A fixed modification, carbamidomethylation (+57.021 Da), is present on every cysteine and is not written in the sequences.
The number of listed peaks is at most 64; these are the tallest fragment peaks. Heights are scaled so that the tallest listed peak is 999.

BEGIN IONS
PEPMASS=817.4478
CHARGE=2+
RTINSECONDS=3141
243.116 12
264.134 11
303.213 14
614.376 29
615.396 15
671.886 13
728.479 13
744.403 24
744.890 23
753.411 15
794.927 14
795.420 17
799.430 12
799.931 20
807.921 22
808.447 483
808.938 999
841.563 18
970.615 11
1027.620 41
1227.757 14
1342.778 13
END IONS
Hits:
- QYDSIGELLQALRK - near certain
Modifications: none; Monoisotopic mass: 1632.8835 Da; Precursor mass error: -1.5 ppm; Backbone bonds with an ion: 10 of 13; Residues whose order the peaks leave open: S4-I5, Q10-L12
Identified fragments: 808.938 (parent-NH3^2+) | 808.447 (parent-H2O^2+) | 1027.620 (y_9) | 614.376 (y_11^2+) | 744.403 (b_13^2+) | 841.563 (y_7) | 615.396 (y_5) | 753.411 (y_13^2+) | 303.213 (y_2) | 1227.757 (y_11) | 671.886 (y_12^2+) | 728.479 (y_6) | 1342.778 (y_12) | 970.615 (y_8) | 264.134 (a_2)

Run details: Sample conditions: run type: standard. Acquired with HCD fragmentation. The sample consists of synthetic peptides.